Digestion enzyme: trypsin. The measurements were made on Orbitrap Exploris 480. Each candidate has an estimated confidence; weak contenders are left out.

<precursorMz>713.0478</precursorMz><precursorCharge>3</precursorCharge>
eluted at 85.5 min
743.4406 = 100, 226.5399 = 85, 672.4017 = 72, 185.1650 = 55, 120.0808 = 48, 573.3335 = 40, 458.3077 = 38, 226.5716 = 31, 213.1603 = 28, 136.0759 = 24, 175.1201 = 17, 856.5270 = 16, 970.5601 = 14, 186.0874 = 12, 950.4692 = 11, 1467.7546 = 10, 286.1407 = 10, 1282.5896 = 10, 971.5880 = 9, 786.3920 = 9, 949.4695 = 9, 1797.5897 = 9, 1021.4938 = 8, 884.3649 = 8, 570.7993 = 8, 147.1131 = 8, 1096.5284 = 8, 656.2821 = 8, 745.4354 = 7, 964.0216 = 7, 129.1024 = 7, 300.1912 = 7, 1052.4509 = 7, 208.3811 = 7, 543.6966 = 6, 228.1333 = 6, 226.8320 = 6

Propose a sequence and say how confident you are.
VLSQDKDYFANLAVDAVLR - 0.99

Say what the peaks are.
120.0808 is immonium F; 136.0759 is immonium Y; 175.1201 is y1; 185.1650 is a2; 186.0874 is internal-AN; 213.1603 is b2; 228.1333 is internal-NL; 286.1407 is internal-AVD; 300.1912 is b3; 458.3077 is y4; 573.3335 is y5; 672.4017 is y6; 743.4406 is y7; 786.3920 is b7; 856.5270 is y8; 949.4695 is b8; 950.4692 is b8 iso1; 970.5601 is y9; 1096.5284 is b9

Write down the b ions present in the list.
b2, b3, b7, b8 and b9.

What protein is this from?
CCT-beta (DAEQUDRAFT_733229, A0A165L646, Daedalea quercina), residues 164 to 182; it is shared, with other genes numbering 1.